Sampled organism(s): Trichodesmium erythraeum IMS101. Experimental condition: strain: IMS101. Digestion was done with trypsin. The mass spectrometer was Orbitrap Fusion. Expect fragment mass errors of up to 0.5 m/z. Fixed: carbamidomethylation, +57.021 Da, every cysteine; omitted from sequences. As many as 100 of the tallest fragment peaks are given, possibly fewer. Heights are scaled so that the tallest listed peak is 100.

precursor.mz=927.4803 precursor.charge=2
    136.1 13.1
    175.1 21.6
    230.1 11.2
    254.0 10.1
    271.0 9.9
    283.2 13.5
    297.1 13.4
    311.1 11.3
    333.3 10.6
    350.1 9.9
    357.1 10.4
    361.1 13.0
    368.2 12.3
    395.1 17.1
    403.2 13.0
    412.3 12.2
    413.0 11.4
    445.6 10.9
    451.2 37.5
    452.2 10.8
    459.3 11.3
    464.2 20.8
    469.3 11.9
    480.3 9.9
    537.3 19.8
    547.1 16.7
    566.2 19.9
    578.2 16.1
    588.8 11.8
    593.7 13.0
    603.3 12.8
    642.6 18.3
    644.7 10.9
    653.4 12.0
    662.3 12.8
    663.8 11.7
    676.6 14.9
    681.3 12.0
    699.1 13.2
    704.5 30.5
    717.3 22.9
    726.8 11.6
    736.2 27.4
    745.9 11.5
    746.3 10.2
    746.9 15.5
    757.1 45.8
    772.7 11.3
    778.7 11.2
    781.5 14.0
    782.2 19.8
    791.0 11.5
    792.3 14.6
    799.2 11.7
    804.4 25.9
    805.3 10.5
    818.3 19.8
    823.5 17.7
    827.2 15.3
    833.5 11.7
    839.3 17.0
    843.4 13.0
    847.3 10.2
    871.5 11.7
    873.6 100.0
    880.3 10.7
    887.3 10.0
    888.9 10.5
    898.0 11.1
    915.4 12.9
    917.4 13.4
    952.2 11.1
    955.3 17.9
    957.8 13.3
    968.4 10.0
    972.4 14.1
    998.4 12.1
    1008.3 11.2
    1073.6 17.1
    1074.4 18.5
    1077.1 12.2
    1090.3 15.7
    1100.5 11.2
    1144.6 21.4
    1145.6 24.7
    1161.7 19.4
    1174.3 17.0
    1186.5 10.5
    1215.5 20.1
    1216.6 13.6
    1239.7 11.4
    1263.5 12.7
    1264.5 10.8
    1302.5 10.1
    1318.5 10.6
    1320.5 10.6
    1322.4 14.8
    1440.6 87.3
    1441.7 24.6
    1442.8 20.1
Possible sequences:
#1 AGTLAPQAAGVIHTDFER [almost certain, 99%]
Modifications: none; Elemental formula: C81H128N24O26; Calculated mass: 1852.9432 Da; Precursor mass error: +1.6 ppm; Intensity explained: 23%; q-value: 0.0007; Source protein: Ribosome-binding ATPase YchF (ychF, Q116H3); Residues: 297-314; Protein's organism: Trichodesmium erythraeum
Peak assignments: 175.1 (y1) | 230.1 (b3) | 451.2 (y3) | 452.2 (y3+i) | 537.3 (y9(2+)) | 566.2 (y4) | 781.5 (b9) | 804.4 (y6) | 805.3 (y6+i) | 917.4 (y7) | 1073.6 (y9) | 1144.6 (y10) | 1215.5 (y11) | 1216.6 (y11+i) | 1440.6 (y13) | 1441.7 (y13+i)